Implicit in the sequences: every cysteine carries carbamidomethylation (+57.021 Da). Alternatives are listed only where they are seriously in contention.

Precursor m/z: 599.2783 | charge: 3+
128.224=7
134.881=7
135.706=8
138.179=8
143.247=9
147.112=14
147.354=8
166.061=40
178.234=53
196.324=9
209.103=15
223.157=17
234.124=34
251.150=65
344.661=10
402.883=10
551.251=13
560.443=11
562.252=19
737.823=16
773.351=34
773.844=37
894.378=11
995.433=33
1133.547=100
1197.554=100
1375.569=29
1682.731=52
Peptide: IHAVN[Deamidated]GAHTDCVNCVK
Reliability: 85%
Also possible: something else (15%)
PTMs: deamidation on N5 | Bonds covered: 7 of 15 | Organism: Trichoplusia ni | Measured neutral mass: 1794.813 Da
Peak assignments:
128.224=7 unknown
134.881=7 unknown
135.706=8 unknown
138.179=8 unknown
143.247=9 unknown
147.112=14 y1
147.354=8 unknown
166.061=40 unknown
178.234=53 unknown
196.324=9 unknown
209.103=15 unknown
223.157=17 a2
234.124=34 unknown
251.150=65 b2
344.661=10 unknown
402.883=10 unknown
551.251=13 unknown
560.443=11 unknown
562.252=19 unknown
737.823=16 y13++
773.351=34 unknown
773.844=37 unknown
894.378=11 y7
995.433=33 y8
1133.547=100 unknown
1197.554=100 unknown
1375.569=29 y12
1682.731=52 y15

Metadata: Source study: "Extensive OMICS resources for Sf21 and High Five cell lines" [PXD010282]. Species listed for the study: Spodoptera frugiperda and Trichoplusia ni. Experimental condition: strain: High Five; material: cells; extract: tryptic peptides, high pH reversed-phase prefractionated; method: MaxQuant Andromeda peak list, HCD FTMS. The digesting enzyme was trypsin. Where isotope peaks gave a fragment's charge, it was converted to its singly charged m/z.